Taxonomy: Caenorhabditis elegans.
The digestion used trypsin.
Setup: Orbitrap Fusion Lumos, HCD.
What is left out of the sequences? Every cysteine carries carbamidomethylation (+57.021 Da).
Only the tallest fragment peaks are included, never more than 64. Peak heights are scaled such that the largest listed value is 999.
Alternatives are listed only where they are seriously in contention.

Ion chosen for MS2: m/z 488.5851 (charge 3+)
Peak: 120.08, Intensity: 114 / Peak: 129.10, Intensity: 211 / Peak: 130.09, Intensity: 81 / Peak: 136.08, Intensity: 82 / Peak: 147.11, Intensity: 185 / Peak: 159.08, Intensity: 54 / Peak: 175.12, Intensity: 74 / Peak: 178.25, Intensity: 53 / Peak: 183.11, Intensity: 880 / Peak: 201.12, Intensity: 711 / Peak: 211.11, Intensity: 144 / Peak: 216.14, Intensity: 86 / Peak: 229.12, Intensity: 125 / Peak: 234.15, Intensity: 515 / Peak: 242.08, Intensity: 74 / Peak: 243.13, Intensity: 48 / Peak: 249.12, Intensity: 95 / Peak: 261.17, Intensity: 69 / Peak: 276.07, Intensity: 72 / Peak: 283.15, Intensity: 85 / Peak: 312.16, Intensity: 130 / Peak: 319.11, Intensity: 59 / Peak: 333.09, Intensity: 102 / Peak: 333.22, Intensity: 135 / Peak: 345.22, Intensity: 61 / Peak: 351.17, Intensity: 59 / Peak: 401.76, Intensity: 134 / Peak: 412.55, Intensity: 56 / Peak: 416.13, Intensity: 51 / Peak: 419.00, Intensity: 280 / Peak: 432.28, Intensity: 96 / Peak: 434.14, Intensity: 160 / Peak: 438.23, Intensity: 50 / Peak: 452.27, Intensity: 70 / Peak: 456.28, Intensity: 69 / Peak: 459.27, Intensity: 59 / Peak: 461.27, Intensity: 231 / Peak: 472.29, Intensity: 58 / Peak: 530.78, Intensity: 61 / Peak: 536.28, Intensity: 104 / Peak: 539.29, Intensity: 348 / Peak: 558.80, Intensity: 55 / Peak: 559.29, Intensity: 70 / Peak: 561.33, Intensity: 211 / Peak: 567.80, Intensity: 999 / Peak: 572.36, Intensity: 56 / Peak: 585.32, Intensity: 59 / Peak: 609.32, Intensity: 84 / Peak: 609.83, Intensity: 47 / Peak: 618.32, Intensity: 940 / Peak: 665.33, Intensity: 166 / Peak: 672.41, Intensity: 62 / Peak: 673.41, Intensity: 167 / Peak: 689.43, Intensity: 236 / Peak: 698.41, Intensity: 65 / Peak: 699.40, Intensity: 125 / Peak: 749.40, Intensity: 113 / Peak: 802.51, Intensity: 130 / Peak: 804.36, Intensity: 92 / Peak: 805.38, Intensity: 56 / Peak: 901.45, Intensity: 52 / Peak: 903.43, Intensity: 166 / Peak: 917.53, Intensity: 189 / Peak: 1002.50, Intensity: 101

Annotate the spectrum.
129.10 y1-H2O+, 130.09 y1-NH3+, 147.11 y1+, 159.08 int. TG, 201.12 a2+, 211.11 b2-H2O+, 216.14 y2-H2O+, 229.12 b2+, 234.15 y2+, 276.07 int. CD, 312.16 b3-H2O+, 319.11 int. TGC, 333.09 int. GCD, 333.22 y3+, 345.22 y6++, 401.76 y7++, 412.55 y11+++, 432.28 y4+, 434.14 int. TGCD, 456.28 int. KEVV, 459.27 y8++, 530.78 y9-NH3++, 539.29 y9++, 558.80 y10-H2O++, 559.29 y10-NH3++, 561.33 y5+, 567.80 y10++, 609.32 y11-H2O++, 618.32 y11++, 689.43 y6+, 802.51 y7+, 903.43 b8+, 917.53 y8+

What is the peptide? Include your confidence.
EVTGCDLKEVVSK (0.99)